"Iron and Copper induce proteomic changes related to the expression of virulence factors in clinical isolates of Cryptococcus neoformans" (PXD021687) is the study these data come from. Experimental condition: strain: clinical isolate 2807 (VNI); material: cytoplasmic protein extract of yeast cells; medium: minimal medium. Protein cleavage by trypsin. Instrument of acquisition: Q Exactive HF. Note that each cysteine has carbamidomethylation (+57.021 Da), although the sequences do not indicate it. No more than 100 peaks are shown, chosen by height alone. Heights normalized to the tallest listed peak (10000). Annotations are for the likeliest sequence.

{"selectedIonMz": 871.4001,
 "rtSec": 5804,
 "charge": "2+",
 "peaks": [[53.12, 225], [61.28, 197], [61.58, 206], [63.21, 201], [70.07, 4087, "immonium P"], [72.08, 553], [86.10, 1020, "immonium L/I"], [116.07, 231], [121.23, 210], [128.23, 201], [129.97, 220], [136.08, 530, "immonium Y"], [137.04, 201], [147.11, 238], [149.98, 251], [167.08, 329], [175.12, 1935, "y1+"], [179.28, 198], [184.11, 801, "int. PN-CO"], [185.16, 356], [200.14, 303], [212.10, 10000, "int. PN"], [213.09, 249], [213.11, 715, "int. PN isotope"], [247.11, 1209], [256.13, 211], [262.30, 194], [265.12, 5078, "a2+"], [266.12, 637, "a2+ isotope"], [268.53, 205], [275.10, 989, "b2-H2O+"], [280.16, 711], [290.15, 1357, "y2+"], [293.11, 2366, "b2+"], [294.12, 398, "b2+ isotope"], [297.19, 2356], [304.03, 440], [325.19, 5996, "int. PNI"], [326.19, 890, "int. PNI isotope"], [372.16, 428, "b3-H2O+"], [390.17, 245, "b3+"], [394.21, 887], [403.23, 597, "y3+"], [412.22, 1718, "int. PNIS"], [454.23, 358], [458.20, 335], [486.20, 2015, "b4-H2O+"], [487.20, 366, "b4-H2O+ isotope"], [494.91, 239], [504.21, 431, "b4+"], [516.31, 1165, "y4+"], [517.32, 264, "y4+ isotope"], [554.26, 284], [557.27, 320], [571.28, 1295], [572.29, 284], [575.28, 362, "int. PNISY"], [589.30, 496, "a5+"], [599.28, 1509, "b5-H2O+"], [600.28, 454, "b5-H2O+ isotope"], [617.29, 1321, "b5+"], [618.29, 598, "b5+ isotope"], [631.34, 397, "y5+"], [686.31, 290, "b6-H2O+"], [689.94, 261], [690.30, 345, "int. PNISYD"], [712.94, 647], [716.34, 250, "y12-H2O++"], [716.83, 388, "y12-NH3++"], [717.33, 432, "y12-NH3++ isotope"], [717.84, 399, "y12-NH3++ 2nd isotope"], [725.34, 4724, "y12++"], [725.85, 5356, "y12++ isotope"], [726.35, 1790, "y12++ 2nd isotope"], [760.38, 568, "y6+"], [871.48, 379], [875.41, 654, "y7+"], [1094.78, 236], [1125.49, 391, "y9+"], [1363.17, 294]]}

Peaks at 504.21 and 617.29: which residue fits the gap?
The residue matching the gap of 113.08 is leucine or isoleucine (L/I), residue mass 113.08.

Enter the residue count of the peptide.
Peptide length = 14 residues.

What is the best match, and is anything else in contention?
EYPNISYDEDLLDR (very strong)

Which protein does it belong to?
Isocitrate dehydrogenase [NAD] subunit 2, mitochondrial (CNAG_07363, J9VGW8), residues 237 to 250.